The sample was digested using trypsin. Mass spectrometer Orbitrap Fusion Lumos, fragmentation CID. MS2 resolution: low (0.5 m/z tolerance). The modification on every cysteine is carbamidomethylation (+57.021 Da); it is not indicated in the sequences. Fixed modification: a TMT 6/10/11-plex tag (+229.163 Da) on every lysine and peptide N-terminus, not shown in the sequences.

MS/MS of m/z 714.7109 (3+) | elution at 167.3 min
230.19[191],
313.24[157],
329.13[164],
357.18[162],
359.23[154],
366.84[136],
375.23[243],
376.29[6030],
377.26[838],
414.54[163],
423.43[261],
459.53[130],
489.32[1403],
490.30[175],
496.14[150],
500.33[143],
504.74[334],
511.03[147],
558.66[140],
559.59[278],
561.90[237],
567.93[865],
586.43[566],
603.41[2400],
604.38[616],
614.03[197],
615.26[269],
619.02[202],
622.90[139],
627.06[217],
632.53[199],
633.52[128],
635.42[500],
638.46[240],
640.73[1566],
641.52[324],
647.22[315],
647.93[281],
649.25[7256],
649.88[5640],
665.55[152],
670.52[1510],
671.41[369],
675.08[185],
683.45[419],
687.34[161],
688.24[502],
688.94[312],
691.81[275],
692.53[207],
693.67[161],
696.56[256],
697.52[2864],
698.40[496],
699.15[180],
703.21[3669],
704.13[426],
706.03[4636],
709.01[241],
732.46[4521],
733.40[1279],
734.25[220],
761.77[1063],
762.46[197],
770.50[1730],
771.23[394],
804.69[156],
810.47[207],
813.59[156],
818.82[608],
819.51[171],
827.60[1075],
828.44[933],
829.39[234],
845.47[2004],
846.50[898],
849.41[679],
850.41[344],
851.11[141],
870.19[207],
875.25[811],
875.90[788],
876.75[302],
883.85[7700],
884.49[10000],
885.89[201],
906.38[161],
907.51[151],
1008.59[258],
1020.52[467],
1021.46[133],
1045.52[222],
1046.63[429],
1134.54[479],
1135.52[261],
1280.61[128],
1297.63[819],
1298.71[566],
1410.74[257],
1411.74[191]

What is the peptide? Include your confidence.
1. VGNDSFGNNYIENLK - 99%

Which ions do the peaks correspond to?
- 376.29: y1
- 489.32: y2
- 603.41: y3
- 732.46: y4
- 845.47: y5
- 423.43: y5^2
- 1008.59: y6
- 561.90: y7^2
- 619.02: y8^2
- 615.26: b4
- 849.41: b6
- 1020.52: b8
- 1134.54: b9
- 567.93: b9^2
- 1297.63: b10
- 649.25: b10^2
- 1410.74: b11
- 706.03: b11^2
- 770.50: b12^2
- 827.60: b13^2
- 883.85: b14^2
- 586.43: y3-NH3
- 640.73: b10-H2O^2 or b10-NH3^2
- 761.77: b12-H2O^2 or b12-NH3^2
- 377.26: y1 isotope
- 490.30: y2 isotope
- 604.38: y3 isotope
- 733.40: y4 isotope
- 846.50: y5 isotope
- 850.41: b6 isotope
- 1021.46: b8 isotope
- 1135.52: b9 isotope
- 1298.71: b10 isotope
- 1411.74: b11 isotope

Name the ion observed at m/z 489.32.
m/z 489.32 is assigned as y2, that is, the last 2 residues (LK), charge 1+.